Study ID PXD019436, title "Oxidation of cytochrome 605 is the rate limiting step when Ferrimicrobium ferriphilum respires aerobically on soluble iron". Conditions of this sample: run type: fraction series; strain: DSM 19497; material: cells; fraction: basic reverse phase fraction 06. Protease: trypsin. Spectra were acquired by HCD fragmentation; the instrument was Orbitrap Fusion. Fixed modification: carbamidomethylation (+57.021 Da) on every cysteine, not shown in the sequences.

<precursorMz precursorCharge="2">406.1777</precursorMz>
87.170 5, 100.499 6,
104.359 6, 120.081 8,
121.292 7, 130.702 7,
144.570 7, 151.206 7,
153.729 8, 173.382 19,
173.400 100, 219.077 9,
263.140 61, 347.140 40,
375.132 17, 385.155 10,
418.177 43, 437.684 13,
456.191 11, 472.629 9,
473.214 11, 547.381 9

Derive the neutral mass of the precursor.
The calculation (m/z − 1.00728) × 2 returns 810.341 Da.

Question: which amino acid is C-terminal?
That is phenylalanine (F).

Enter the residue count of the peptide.
7 residues long.

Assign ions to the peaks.
263.140 y2 +PF, 347.140 b3 +AQM[Oxidation], 418.177 b4 +A, 120.081 immonium F

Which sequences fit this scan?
{"AQM[Oxidation]AMPF": 0.90}